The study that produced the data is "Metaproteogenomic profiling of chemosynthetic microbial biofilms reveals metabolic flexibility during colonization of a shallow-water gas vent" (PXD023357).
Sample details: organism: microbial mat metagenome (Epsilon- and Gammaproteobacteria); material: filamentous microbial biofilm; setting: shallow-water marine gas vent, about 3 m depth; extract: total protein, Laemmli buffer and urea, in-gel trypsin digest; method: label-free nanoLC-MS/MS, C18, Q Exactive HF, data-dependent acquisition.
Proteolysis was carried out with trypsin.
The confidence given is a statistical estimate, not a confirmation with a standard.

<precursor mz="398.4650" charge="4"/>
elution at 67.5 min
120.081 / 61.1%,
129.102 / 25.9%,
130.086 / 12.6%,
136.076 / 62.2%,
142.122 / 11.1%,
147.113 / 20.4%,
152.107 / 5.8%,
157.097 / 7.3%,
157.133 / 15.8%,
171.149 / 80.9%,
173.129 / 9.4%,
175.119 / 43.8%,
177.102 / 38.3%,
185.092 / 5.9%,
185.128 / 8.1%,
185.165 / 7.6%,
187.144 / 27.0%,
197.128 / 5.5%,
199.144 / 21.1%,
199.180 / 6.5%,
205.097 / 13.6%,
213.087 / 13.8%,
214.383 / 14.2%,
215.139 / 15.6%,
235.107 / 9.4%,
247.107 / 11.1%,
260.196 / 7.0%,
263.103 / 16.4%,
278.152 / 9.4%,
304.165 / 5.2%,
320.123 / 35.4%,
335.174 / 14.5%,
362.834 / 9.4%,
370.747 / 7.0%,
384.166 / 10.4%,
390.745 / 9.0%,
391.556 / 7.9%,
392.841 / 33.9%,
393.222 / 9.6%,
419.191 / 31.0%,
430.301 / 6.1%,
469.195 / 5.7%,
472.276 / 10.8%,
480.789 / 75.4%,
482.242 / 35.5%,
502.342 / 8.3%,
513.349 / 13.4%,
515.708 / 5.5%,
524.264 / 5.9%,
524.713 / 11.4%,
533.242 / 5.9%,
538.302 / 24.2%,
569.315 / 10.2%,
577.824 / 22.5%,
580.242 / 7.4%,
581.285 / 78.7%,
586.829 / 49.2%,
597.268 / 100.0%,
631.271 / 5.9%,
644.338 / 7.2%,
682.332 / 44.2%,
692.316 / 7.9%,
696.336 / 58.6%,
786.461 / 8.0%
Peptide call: VGFDPDYGARPLKR, probability 99%
Mods: none; Monoisotopic mass: 1589.8314 Da; Termini: one end was not made by the enzyme
Annotated peaks:
* 175.119 = y1
* 513.349 = y4
* 370.747 = y6++
* 480.789 = y8++
* 538.302 = y9++
* 586.829 = y10++
* 391.556 = y10+++
* 644.338 = y11++
* 157.097 = b2
* 304.165 = b3
* 419.191 = b4
* 631.271 = b6
* 390.745 = y7-NH3++
* 472.276 = y8-NH3++
* 577.824 = y10-H2O++
* 129.102 = a2
* 320.123 = int. GFD
* 120.081 = imm(F)
* 136.076 = imm(Y)